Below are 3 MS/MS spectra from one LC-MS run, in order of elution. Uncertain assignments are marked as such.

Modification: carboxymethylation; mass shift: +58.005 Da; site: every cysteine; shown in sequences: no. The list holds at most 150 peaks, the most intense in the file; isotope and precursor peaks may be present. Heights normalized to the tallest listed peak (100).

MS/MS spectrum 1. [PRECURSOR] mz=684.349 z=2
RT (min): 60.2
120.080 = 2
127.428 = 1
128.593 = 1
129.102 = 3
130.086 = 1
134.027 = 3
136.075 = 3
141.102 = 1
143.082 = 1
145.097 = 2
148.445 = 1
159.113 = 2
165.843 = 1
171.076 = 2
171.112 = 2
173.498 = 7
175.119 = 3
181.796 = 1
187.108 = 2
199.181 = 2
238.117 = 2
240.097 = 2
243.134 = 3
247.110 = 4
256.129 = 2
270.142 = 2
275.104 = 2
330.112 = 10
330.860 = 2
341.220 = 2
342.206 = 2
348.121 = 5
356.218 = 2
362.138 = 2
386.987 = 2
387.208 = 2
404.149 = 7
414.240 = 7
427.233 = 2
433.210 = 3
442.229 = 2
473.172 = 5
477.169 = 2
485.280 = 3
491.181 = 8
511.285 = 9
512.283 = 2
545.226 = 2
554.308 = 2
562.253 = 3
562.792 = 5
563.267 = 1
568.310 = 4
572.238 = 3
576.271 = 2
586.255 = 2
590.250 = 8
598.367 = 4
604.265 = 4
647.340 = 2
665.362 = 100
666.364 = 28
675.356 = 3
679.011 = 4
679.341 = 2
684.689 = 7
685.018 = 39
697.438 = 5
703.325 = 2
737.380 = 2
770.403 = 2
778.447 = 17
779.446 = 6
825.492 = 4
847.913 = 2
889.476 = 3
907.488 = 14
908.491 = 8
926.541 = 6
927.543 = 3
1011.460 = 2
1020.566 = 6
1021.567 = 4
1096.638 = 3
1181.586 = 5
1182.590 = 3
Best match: VSCLEIPGPP(+15.99)GPK
Reliability: 65%
Lower-ranked matches: VSCLEIPGPPGP(+15.99)K [10%]
Neutral mass: 1366.683 Da
Marked peaks (top candidate):
129.102 → y1-H2O
130.086 → y1-NH3
143.082 → internal P(+15.99)G-CO
159.113 → a2
171.076 → internal P(+15.99)G
187.108 → b2
243.134 → internal LE
247.110 → internal CL-CO
275.104 → internal CL
330.112 → b3-H2O
348.121 → b3
356.218 → internal LEI
362.138 → internal SCL
404.149 → internal CLE
414.240 → y4
491.181 → internal SCLE
511.285 → y5
562.253 → a5
568.310 → y6
572.238 → b5-H2O
590.250 → b5
665.362 → y7
666.364 → y7 iso1
703.325 → b6
778.447 → y8
779.446 → y8 iso1
889.476 → y9-H2O
907.488 → y9
908.491 → y9 iso1
1020.566 → y10
1021.567 → y10 iso1
1181.586 → y11
1182.590 → y11 iso1

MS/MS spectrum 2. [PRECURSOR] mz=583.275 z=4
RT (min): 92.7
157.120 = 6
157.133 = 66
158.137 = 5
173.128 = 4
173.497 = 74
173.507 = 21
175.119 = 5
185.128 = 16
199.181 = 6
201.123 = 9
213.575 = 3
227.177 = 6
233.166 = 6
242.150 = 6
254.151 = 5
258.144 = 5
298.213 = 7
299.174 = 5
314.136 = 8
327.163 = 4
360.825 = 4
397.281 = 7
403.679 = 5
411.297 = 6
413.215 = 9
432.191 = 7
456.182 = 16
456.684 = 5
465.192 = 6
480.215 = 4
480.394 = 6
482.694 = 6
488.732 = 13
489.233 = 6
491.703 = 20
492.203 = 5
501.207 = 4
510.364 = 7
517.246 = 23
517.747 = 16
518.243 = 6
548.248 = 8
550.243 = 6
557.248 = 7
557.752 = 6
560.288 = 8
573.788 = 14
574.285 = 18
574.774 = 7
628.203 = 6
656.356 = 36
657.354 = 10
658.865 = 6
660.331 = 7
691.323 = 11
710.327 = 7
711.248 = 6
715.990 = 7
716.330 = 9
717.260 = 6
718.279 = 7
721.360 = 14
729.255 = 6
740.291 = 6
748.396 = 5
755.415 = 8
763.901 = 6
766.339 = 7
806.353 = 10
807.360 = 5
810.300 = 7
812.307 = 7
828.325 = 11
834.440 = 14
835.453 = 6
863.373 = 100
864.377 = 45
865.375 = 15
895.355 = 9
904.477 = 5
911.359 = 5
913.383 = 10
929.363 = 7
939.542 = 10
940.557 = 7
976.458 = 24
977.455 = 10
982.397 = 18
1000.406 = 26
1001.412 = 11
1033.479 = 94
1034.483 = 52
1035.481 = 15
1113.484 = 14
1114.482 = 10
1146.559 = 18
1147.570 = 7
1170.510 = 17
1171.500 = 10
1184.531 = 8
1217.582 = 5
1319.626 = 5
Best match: ALCN(+0.98)HDVTVTAIGIGDMFHEK
Reliability: 90%
Neutral mass: 2329.071 Da
Marked peaks:
157.133 → a2
158.137 → a2 iso1
173.128 → internal VT-CO
185.128 → b2
201.123 → internal VT
242.150 → internal AIG
258.144 → y2-H2O
403.679 → y6 2+
413.215 → y3
432.191 → y7 2+
480.215 → y8-NH3 2+
488.732 → y8 2+
489.233 → y8 2+ iso1
517.246 → y9 2+
517.747 → y9 2+ iso1
518.243 → y9 2+ iso2
548.248 → b10-H2O 2+
557.248 → b10 2+
557.752 → b10 2+ iso1
560.288 → y4
573.788 → y10 2+
574.285 → y10 2+ iso1
691.323 → y5
715.990 → y19 3+
716.330 → y19 3+ iso1
806.353 → y6
807.360 → y6 iso1
863.373 → y7
864.377 → y7 iso1
865.375 → y7 iso2
895.355 → b8-H2O
913.383 → b8
976.458 → y8
977.455 → y8 iso1
1033.479 → y9
1034.483 → y9 iso1
1035.481 → y9 iso2
1113.484 → b10
1114.482 → b10 iso1
1146.559 → y10
1147.570 → y10 iso1
1184.531 → b11
1217.582 → y11

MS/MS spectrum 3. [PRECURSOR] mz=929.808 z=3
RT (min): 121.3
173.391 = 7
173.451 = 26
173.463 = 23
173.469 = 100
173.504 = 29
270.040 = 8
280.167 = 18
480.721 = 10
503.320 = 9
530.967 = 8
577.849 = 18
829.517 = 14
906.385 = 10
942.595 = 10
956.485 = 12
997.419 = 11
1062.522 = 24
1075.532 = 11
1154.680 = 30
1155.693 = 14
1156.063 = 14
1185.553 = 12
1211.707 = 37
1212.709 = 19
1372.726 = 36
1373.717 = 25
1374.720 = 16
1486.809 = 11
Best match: SDTQ(+0.98)RDTTPLSVLCGPDIQVVSVGIK
Reliability: 90%
Neutral mass: 2786.402 Da
Marked peaks:
503.320 → y5
577.849 → y11 2+
829.517 → y8
906.385 → b8
942.595 → y9
1154.680 → y11
1155.693 → y11 iso1
1185.553 → b11-H2O
1211.707 → y12
1212.709 → y12 iso1
1372.726 → y13

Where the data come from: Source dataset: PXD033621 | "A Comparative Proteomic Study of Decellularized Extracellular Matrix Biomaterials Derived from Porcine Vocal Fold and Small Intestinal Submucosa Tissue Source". This sample is of Sus scrofa origin. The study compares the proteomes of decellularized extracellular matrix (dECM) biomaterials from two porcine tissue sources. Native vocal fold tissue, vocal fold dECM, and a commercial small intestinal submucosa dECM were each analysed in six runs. Vocal fold dECM made by NaCl lysis, nuclease and isopropanol washes, then cryomilling. Lysates run as a single stacking gel band, reduced with DTT, alkylated with iodoacetic acid, trypsin digested. Nano-LC C18 3 h gradient, Orbitrap Fusion, HCD top speed. The sample: material: vocal fold; treatment: decellularized. The digest was prepared with trypsin. The mass spectrometer was Orbitrap Fusion.